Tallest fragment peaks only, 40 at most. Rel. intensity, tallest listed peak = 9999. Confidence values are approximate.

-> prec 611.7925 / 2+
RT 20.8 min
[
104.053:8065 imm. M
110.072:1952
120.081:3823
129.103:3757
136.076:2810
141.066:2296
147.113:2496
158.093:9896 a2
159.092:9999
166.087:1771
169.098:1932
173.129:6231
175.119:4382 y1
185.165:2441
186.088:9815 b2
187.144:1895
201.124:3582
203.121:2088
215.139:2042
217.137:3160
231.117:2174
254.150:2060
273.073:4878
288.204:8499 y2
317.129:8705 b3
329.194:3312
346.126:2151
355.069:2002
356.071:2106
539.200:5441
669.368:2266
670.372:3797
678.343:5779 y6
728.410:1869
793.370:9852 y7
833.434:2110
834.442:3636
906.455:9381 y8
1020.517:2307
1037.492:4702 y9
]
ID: NAMLDSSTDLR
How sure: very high, 99%
Precursor mass error: +3.7 ppm | Share of listed intensity explained: 46% | Backbone bonds with an ion: 6 of 10 | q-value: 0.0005 | Measured neutral mass: 1221.570 Da | Order not fixed by the main ion series: N1-A2, S6-D9

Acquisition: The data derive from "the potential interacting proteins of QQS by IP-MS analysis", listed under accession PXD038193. Organism(s): Arabidopsis thaliana. Recorded for this sample: material: anthers; time: flower stage 12-15; genotype: wild type; extract: anti-FLAG immunoprecipitation. Protease for the digest: trypsin. The instrument was LTQ, and the fragmentation method was HCD.